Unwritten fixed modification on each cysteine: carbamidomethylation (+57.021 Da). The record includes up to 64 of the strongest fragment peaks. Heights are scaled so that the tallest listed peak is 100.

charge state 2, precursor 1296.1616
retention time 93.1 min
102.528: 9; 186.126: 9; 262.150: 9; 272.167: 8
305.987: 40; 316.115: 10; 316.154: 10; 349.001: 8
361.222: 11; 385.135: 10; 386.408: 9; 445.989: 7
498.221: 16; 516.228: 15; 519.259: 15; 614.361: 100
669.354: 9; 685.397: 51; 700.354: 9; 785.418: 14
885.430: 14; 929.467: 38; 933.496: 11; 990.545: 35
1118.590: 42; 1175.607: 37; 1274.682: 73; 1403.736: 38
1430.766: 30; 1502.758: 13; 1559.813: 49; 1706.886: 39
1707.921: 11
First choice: AEDSLIANAFGVEGVQGTFAPGVVSR (prob. 99%)
Formula: C114H179N31O38
Calculated mass: 2590.3027 Da
Bond coverage: 13 of 25
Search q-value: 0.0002
Source protein: inorganic diphosphatase (ppaC, Q18D73)
Position in protein: 491-516
Taxon: Clostridioides difficile
Observed mass: 2590.309 Da
Order not shown by the fragments: A1-D3, S4-L5, I6-A7, N8-A9, G11-V12, G14-V15, G17-F19, P21-V23, S25-R26
Ion assignments: 262.150 y2, 316.115 b3, 361.222 y3, 385.135 b4-H2O, 498.221 b5-H2O, 516.228 b5, 614.361 y6, 685.397 y7, 700.354 b7, 885.430 b9, 990.545 y10, 1118.590 y11, 1274.682 y13, 1403.736 y14, 1559.813 y16, 1706.886 y17

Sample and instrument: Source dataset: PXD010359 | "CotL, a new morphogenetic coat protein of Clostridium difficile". This one is from Clostridioides difficile 630. The sample: strain: 630; material: spores; extract: total spore proteins, urea 8 M. The proteins underwent trypsin digestion. Tandem mass spectra were obtained on Q Exactive HF by means of HCD fragmentation.